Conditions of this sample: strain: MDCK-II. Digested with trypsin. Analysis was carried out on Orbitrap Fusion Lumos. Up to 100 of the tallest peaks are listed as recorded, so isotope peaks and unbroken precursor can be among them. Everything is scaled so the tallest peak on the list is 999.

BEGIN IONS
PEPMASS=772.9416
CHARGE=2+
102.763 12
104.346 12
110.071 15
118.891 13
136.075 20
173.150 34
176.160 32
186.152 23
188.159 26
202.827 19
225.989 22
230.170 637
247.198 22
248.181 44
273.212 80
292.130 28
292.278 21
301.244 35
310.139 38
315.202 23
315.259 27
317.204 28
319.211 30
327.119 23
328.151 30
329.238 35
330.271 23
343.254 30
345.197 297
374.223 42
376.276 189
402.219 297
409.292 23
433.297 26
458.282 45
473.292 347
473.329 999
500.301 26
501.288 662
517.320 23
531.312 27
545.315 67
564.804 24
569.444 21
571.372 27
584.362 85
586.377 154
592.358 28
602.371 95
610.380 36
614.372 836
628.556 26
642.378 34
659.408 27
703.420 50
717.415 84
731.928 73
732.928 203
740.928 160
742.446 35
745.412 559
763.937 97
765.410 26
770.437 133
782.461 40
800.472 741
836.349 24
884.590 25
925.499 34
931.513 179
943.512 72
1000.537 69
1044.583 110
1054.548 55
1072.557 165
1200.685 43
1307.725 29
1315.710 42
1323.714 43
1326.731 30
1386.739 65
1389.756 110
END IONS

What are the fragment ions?
y1 (376.276) | y2 (473.329) | y3 (602.371) | y4 (703.420) | y5 (800.472) | y6 (931.513) | y9 (1200.685) | b1 (345.197) | b2 (402.219) | b3 (501.288) | b4 (614.372) | b5 (745.412) | b7 (943.512) | b8 (1072.557) | y3-18 (584.362) | y5-18 (782.461) | b7-18 (925.499) | b8-18 (1054.548) | a1 (317.204) | a2 (374.223) | a3 (473.292) | a4 (586.377) | a5 (717.415) | precursor-18(2+) (763.937) | internal PTE-18 (310.139) | internal PTE (328.151) | intact tag (230.170)

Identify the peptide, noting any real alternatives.
(+229.16)-DGVLMPTEPK(+229.16) (confidence 0.99)

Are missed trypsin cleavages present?
None.